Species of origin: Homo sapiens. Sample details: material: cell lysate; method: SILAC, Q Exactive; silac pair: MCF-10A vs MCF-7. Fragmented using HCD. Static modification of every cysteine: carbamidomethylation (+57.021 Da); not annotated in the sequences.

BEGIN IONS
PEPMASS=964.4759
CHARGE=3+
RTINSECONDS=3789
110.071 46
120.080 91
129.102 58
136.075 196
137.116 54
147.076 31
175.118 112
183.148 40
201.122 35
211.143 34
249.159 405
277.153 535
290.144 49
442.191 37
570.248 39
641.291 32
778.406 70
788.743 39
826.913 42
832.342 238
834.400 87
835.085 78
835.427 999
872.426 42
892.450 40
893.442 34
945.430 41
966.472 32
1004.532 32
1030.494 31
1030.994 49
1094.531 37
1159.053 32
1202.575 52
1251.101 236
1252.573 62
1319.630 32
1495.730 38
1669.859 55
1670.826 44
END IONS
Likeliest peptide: LYIPSEQQFDPPRPLESDVFIEDR at M+1
Estimated confidence: strong, 90%
Mods: none | Elemental formula: C131H196N32O42 | Theoretical neutral mass: 2889.4185 Da | Explained intensity: 78% | Bond coverage: 13 of 23 | Protein match: Heme-binding protein 2 (HEBP2, Q9Y5Z4) | Stretches of unproven order: L1-Y2, F9-D10, P11-R13, P14-S17, V19-E22
Peak identities: imm(F) 120.080; imm(Y) 136.075; y1 175.118; internal IP-CO 183.148; internal IP 211.143; a2 249.159; b2 277.153; y2 290.144; internal PSEQ 442.191; internal PSEQQ 570.248; y6 778.406; y14-NH3^2 826.913; y21^3 834.400; y14^2 835.427; y7 893.442; y16^2 966.472; y17^2 1030.494; y17^2 M+1 1030.994; y18^2 1094.531; y19^2 1159.053; y20^2 1202.575; y21^2 1251.101; y11 1319.630; y14 1669.859